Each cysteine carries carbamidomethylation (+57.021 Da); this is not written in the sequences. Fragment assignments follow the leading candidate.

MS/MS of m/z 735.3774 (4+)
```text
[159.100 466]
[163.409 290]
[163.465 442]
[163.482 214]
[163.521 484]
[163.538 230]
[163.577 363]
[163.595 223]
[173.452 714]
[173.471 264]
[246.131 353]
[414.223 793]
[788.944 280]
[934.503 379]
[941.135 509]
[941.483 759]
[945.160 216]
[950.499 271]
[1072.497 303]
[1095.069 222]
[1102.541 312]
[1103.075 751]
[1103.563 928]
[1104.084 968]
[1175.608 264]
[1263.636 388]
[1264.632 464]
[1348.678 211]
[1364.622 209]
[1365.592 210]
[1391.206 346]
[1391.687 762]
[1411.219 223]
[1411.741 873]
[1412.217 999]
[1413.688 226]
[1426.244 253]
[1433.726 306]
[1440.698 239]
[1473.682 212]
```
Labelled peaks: 159.100 (z1); 246.131 (z2); 414.223 (z4); 934.503 (z17++); 1411.219 (z26++); 941.135 (z26+++); 1072.497 (c10); 1364.622 (c12); 1263.636 (c23++); 1391.206 (c26++)
Rank 1: TSPCQSPTVPEYSAPSLPIRPSRAPSR (prob. 60%) or anything else (prob. 40%)

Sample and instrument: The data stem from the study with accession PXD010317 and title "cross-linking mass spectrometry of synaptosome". The sample was sourced from Mus musculus. Conditions of this sample: run type: fraction series; strain: C57BL/6; material: cerebellum; extract: synaptosome fraction; treatment: DSSO cross-linking; fraction: SCX fraction 17. enzyme=trypsin. Mass spectrometer LTQ Orbitrap Elite, fragmentation ETD.